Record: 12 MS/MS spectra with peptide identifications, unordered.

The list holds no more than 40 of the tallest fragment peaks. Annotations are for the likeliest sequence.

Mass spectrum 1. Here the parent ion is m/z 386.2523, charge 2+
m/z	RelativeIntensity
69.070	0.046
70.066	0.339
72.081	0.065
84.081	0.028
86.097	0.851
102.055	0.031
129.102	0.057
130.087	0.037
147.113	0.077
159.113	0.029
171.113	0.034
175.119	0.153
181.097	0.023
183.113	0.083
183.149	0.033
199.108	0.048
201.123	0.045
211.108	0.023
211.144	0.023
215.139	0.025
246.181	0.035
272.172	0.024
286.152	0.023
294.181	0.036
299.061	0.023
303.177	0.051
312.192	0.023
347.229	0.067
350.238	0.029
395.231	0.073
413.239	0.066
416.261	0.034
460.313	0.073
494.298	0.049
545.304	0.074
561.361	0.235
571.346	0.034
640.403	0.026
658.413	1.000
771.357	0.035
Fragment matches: 147.11 is y1; 246.18 is y2; 347.23 is y3; 460.31 is y4; 561.36 is y5; 658.41 is y6; 211.14 is b2; 312.19 is b3; 129.10 is y1-H2O; 130.09 is y1-NH3; 640.40 is y6-H2O; 294.18 is b3-H2O; 183.15 is a2; 171.11 is int. PT-CO; 181.10 is int. PT-H2O; 183.11 is int. TV-H2O; 199.11 is int. PT; 201.12 is int. TV; 215.14 is int. TL; 413.24 is int. PTLT; 70.07 is immonium P; 72.08 is immonium V; 84.08 is immonium K-NH3; 86.10 is immonium L/I
Leading candidate: IPTLTVK (very high)
Calculated monoisotopic mass: 770.4902 Da
Share of listed intensity explained: 82%
Bonds covered: 6 of 6

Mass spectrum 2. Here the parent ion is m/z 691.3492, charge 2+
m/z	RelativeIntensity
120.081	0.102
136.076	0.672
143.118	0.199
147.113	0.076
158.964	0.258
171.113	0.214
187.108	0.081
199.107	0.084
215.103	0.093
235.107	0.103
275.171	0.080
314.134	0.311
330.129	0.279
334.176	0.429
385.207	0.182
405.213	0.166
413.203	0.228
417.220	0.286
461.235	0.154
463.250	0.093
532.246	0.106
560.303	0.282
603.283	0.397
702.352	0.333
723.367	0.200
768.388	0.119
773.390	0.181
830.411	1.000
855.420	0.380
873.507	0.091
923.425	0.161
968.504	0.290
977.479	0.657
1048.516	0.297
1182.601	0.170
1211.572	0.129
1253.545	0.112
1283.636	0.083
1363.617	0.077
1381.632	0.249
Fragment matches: 417.22 is y3; 532.25 is y4; 603.28 is y5; 702.35 is y6; 773.39 is y7; 830.41 is y8; 977.48 is y9; 1048.52 is y10; 1211.57 is y11; 171.11 is b2; 334.18 is b3; 405.21 is b4; 143.12 is a2; 235.11 is int. YA; 120.08 is immonium F; 136.08 is immonium Y
Leading candidate: GIYAFGAVADQNR (very high)
Calculated monoisotopic mass: 1380.6786 Da
Share of listed intensity explained: 56%
Bonds covered: 9 of 12

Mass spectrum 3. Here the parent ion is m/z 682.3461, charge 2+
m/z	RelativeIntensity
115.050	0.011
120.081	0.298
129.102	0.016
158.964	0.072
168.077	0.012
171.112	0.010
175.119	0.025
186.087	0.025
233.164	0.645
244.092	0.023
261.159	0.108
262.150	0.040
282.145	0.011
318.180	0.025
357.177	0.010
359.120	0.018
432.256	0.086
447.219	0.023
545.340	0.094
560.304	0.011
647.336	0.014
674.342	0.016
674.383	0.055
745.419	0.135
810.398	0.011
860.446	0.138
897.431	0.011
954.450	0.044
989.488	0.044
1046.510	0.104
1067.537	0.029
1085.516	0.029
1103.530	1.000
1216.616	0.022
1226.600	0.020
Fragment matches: 175.12 is y1; 262.15 is y2; 432.26 is y4; 545.34 is y5; 674.38 is y6; 745.42 is y7; 860.45 is y8; 989.49 is y9; 1046.51 is y10; 1103.53 is y11; 1216.62 is y12; 261.16 is b2; 318.18 is b3; 1085.52 is y11-H2O; 233.16 is a2; 115.05 is int. GG; 171.11 is int. IG; 244.09 is int. GGE; 357.18 is int. IGGE; 359.12 is int. GGED; 120.08 is immonium F
Leading candidate: FIGGEDAELGISR (very high)
Calculated monoisotopic mass: 1362.6779 Da
Share of listed intensity explained: 90%
Bonds covered: 11 of 12

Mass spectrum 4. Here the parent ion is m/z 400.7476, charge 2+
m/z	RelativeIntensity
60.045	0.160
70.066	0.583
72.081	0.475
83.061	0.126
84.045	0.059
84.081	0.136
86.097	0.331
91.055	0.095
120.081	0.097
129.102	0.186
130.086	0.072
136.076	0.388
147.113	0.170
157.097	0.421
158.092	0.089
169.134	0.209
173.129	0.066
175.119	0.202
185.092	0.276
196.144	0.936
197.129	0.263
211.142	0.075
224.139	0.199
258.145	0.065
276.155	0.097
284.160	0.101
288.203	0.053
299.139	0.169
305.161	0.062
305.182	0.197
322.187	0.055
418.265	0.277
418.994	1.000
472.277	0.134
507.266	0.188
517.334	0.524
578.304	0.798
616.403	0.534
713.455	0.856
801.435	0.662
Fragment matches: 147.11 is y1; 305.18 is y3; 418.27 is y4; 517.33 is y5; 616.40 is y6; 713.46 is y7; 185.09 is b2; 284.16 is b3; 129.10 is y1-H2O; 130.09 is y1-NH3; 60.05 is a1; 157.10 is a2; 169.13 is int. PV-CO; 197.13 is int. PV; 70.07 is immonium P; 72.08 is immonium V; 84.08 is immonium K-NH3; 86.10 is immonium L/I
Leading candidate: SPVVLGTK (very high)
Calculated monoisotopic mass: 799.4804 Da
Share of listed intensity explained: 51%
Bonds covered: 6 of 7

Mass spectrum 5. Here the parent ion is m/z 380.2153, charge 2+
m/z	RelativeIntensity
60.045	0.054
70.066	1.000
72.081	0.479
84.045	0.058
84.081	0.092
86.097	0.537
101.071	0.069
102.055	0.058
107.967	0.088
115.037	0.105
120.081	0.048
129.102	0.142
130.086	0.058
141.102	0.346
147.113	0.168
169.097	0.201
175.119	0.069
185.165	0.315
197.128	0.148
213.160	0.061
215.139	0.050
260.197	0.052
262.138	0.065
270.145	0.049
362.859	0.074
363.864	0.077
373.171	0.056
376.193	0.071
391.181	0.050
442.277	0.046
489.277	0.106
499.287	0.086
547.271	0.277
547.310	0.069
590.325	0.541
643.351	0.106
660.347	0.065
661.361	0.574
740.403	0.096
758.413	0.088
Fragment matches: 147.11 is y1; 262.14 is y2; 391.18 is y3; 547.27 is y5; 660.35 is y6; 213.16 is b2; 129.10 is y1-H2O; 130.09 is y1-NH3; 373.17 is y3-H2O; 185.17 is a2; 72.08 is immonium V; 84.05 is immonium E-H2O; 84.08 is immonium K-NH3; 86.10 is immonium L/I; 102.06 is immonium E
Leading candidate: VLGVEDK (very high)
Calculated monoisotopic mass: 758.4174 Da
Share of listed intensity explained: 37%
Bonds covered: 5 of 6

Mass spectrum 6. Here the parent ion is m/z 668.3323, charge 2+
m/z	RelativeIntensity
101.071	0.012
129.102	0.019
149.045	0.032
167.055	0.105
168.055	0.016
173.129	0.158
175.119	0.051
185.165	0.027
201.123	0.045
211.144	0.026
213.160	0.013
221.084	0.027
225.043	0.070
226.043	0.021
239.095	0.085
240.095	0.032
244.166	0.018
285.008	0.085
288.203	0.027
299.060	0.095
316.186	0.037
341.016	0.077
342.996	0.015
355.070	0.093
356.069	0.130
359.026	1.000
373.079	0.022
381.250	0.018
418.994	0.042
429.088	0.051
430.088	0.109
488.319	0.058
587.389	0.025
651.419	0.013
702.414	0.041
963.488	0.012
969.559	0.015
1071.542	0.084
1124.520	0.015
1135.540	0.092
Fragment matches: 175.12 is y1; 288.20 is y2; 488.32 is y4; 587.39 is y5; 702.41 is y6; 963.49 is y8; 1135.54 is y10; 201.12 is b2; 1071.54 is y10-CH4SO; 173.13 is a2
Leading candidate: TVGDNM(ox)DVTVLR (very high)
Calculated monoisotopic mass: 1334.6500 Da
Share of listed intensity explained: 20%
Bonds covered: 7 of 11

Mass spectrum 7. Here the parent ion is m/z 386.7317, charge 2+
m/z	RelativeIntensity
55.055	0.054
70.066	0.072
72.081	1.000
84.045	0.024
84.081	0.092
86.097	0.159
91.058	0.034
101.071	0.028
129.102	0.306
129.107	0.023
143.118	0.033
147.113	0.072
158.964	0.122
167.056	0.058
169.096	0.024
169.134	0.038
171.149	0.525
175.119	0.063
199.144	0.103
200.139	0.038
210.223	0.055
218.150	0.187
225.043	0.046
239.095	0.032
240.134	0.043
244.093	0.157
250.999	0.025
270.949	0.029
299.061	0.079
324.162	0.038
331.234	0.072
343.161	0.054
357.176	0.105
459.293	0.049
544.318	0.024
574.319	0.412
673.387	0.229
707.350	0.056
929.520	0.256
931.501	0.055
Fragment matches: 147.11 is y1; 218.15 is y2; 331.23 is y3; 459.29 is y4; 574.32 is y5; 673.39 is y6; 199.14 is b2; 129.10 is y1-H2O; 200.14 is y2-H2O; 171.15 is a2; 244.09 is int. DQ; 343.16 is int. VDQ; 357.18 is int. DQI; 72.08 is immonium V; 84.05 is immonium Q-NH3; 84.08 is immonium K-NH3; 86.10 is immonium L/I; 101.07 is immonium Q
Leading candidate: VVDQIAK (very high)
Calculated monoisotopic mass: 771.4491 Da
Share of listed intensity explained: 74%
Bonds covered: 6 of 6

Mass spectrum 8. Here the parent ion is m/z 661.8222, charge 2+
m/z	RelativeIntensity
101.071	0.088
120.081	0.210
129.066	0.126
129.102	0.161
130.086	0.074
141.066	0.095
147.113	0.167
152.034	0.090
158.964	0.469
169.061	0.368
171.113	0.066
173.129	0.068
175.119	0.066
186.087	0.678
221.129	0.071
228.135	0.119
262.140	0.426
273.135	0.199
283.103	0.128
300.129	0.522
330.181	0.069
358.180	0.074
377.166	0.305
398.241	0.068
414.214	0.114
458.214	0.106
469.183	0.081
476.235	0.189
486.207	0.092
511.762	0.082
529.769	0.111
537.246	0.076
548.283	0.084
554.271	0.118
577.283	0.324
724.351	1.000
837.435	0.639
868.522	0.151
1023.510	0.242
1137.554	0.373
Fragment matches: 147.11 is y1; 262.14 is y2; 377.17 is y3; 476.24 is y4; 577.28 is y5; 724.35 is y6; 837.44 is y7; 1023.51 is y8; 1137.55 is y9; 186.09 is b2; 300.13 is b3; 486.21 is b4; 129.10 is y1-H2O; 130.09 is y1-NH3; 169.06 is b2-NH3; 283.10 is b3-NH3; 469.18 is b4-NH3; 458.21 is a4; 414.21 is int. NWI; 548.28 is int. WIFT; 101.07 is immonium Q; 120.08 is immonium F
Leading candidate: GQNWIFTVDDK (very high)
Calculated monoisotopic mass: 1321.6303 Da
Share of listed intensity explained: 75%
Bonds covered: 9 of 10

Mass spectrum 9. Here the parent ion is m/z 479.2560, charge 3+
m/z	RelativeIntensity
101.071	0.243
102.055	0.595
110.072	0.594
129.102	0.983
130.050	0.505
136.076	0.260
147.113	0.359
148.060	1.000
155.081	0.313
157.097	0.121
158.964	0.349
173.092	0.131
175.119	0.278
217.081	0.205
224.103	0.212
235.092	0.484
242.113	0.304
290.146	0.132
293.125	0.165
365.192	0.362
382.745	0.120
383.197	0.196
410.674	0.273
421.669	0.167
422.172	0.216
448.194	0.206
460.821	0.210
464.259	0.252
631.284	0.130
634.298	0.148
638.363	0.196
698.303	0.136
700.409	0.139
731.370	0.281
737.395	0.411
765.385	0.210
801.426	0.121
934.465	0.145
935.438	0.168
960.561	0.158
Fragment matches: 148.06 is y1; 235.09 is y2; 365.19 is b3; 464.26 is b4; 960.56 is b9; 130.05 is y1-H2O; 217.08 is y2-H2O; 224.10 is int. SPG-H2O; 242.11 is int. SPG; 102.06 is immonium E; 110.07 is immonium H
Leading candidate: LNHVKPLASPGSSE (high)
Calculated monoisotopic mass: 1434.7467 Da
Share of listed intensity explained: 41%
Bonds covered: 5 of 13

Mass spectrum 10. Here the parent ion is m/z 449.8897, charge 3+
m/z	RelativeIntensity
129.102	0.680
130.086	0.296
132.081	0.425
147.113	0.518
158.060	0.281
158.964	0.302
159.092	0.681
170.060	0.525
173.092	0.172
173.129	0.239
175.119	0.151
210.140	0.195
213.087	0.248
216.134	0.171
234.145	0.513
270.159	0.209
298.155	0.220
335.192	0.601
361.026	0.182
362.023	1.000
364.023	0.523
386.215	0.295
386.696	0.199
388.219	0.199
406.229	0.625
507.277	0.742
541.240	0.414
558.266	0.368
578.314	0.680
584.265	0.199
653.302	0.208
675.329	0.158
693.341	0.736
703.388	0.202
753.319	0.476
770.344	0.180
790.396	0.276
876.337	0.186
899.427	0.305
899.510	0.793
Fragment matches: 147.11 is y1; 234.15 is y2; 335.19 is y3; 406.23 is y4; 507.28 is y5; 578.31 is y6; 693.34 is y7; 790.40 is y8; 558.27 is b5; 770.34 is b7; 129.10 is y1-H2O; 130.09 is y1-NH3; 216.13 is y2-H2O; 388.22 is y4-H2O; 675.33 is y7-H2O; 386.70 is y8-H2O²⁺; 298.16 is b2-NH3; 541.24 is b5-NH3; 753.32 is b7-NH3; 173.09 is int. AT; 213.09 is int. PD; 159.09 is immonium W
Leading candidate: WKDAGPDATATSK (very high)
Calculated monoisotopic mass: 1346.6466 Da
Share of listed intensity explained: 60%
Bonds covered: 8 of 12

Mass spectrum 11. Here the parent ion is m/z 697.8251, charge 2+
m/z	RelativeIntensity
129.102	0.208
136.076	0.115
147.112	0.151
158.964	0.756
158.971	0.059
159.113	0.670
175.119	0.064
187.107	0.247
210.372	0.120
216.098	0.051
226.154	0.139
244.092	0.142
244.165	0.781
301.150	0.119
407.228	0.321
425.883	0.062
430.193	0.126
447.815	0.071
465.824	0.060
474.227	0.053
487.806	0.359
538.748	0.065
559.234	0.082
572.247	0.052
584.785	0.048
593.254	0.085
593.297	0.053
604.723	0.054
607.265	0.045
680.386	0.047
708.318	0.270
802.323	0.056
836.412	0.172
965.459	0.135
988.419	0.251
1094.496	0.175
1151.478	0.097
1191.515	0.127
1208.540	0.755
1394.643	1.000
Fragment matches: 147.11 is y1; 244.17 is y2; 407.23 is y3; 593.30 is y5; 708.32 is y6; 836.41 is y7; 965.46 is y8; 1094.50 is y9; 1208.54 is y10; 187.11 is b2; 301.15 is b3; 430.19 is b4; 559.23 is b5; 988.42 is b9; 1151.48 is b10; 129.10 is y1-H2O; 226.15 is y2-H2O; 474.23 is y8-H2O²⁺; 538.75 is y9-H2O²⁺; 1191.52 is y10-NH3; 159.11 is a2; 1394.64 is prec; 216.10 is int. NE-CO; 244.09 is int. NE; 136.08 is immonium Y
Leading candidate: SVNEEKDADYPK (very high)
Calculated monoisotopic mass: 1393.6361 Da
Share of listed intensity explained: 76%
Bonds covered: 9 of 11

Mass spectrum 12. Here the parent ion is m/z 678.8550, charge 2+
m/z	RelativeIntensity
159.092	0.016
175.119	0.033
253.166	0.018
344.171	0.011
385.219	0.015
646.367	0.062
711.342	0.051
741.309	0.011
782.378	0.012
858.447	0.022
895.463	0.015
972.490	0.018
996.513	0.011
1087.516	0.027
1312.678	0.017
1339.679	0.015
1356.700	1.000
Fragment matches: 175.12 is y1; 646.37 is y5; 858.45 is y7; 972.49 is y8; 1087.52 is y9; 385.22 is b3; 711.34 is b6; 782.38 is b7; 895.46 is b8; 996.51 is b9; 344.17 is y2-NH3; 253.17 is b2-NH3; 1356.70 is prec; 159.09 is immonium W
Leading candidate: IRDNPDAITWR (very high)
Calculated monoisotopic mass: 1355.6946 Da
Share of listed intensity explained: 97%
Bonds covered: 8 of 10

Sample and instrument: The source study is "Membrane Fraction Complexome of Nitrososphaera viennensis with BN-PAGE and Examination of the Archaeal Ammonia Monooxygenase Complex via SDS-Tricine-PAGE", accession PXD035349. Sample from Nitrososphaera viennensis EN76. The proteins underwent trypsin digestion. MS instrument: Q Exactive HF. Multiply charged fragments may be listed at their singly charged m/z, since the data were charge-deconvoluted.